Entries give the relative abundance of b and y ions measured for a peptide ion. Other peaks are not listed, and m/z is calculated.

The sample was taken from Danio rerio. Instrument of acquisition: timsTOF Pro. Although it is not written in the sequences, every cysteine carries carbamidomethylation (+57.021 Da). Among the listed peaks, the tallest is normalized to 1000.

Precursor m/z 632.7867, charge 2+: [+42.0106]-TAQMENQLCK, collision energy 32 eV
307.143 423 "y2"
343.161 336 "b3"
420.228 490 "y3"
474.202 327 "b4"
548.286 250 "y4"
603.244 500 "b5"
662.329 481 "y5"
717.287 394 "b6"
791.372 990 "y6"
845.346 106 "b7"
922.412 1000 "y7"
1050.471 96 "y8"
1121.508 481 "y9"

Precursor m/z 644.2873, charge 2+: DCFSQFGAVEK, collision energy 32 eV
276.065 793 "b2"
276.155 604 "y2"
375.224 811 "y3"
423.133 785 "b3"
446.261 259 "y4"
503.282 569 "y5"
510.165 431 "b4"
638.224 198 "b5"
650.351 1000 "y6"
778.409 388 "y7"
785.292 112 "b6"
842.314 224 "b7"
865.441 957 "y8"
913.351 216 "b8"
1012.419 95 "b9"
1012.510 293 "y9"

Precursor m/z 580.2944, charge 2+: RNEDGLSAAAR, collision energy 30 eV
388.230 85 "y4"
400.194 85 "b3"
475.262 313 "y5"
515.221 1000 "b4"
572.242 237 "b5"
645.368 542 "y7"
685.326 610 "b6"
760.395 424 "y8"
772.358 153 "b7"
843.396 305 "b8"
889.437 551 "y9"
914.433 305 "b9"
985.470 195 "b10"
1003.480 220 "y10"

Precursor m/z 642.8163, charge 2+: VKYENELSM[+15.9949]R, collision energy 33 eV
228.171 244 "b2"
322.154 156 "y2"
391.234 325 "b3"
409.186 359 "y3"
520.277 519 "b4"
522.270 344 "y4"
634.320 225 "b5"
651.313 350 "y5"
763.362 216 "b6"
765.356 453 "y6"
876.446 191 "b7"
894.399 294 "y7"
963.478 69 "b8"
1057.462 1000 "y8"
1185.557 147 "y9"